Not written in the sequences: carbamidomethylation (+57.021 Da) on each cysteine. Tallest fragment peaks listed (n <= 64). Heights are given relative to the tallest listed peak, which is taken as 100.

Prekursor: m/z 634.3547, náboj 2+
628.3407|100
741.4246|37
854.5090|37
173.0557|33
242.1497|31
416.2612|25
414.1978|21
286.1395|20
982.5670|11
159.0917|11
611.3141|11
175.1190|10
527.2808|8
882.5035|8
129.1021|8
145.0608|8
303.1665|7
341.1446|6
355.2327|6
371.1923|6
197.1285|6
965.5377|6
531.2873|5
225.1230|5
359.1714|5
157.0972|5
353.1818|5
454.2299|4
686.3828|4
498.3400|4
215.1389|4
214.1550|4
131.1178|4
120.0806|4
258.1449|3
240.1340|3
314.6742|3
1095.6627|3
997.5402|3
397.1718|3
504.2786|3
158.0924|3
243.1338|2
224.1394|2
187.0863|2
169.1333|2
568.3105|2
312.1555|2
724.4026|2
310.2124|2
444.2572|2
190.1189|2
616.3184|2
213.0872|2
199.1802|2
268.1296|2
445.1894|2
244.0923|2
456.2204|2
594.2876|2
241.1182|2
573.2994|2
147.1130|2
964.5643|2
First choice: [+43.0058]-ELQLIPDQLR
Certainty: firm, 99%
Modifications: carbamylation on the N-terminus | Formula: C55H94N16O18 | Error: +1.3 ppm | Matched intensity: 76% | From protein: Nuclear pore complex protein Nup88 (NUP88, Q99567) | Protein positions: 664-673 | Species: Homo sapiens | Order not fixed by the main ion series: Q8-L9
Identified fragments:
145.0608: a1
158.0924: y1-NH3
173.0557: b1
175.1190: y1
213.0872: internal PD
214.1550: internal LQ-CO
242.1497: internal LQ
244.0923: internal DQ
258.1449: a2
268.1296: b2-H2O
286.1395: b2
314.6742: y5^2
341.1446: internal PDQ
355.2327: internal LQL
397.1718: b3-NH3
414.1978: b3
416.2612: y3
454.2299: internal IPDQ
527.2808: b4
531.2873: y4
611.3141: y5-NH3
628.3407: y5
724.4026: y6-NH3
741.4246: y6
854.5090: y7
964.5643: y8-H2O
965.5377: y8-NH3
982.5670: y8

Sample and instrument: The sample derives from Homo sapiens. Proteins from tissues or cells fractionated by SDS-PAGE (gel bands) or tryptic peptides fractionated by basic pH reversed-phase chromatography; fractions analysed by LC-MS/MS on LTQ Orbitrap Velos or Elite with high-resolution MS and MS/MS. Conditions of this sample: clinical group: histologically normal; time: adult; material: monocytes; extract: basic reversed-phase peptide fractionation; method: basic reversed-phase fractionation, LTQ Orbitrap Elite; fraction: 13. Digestion protease: trypsin. Fragmentation: HCD.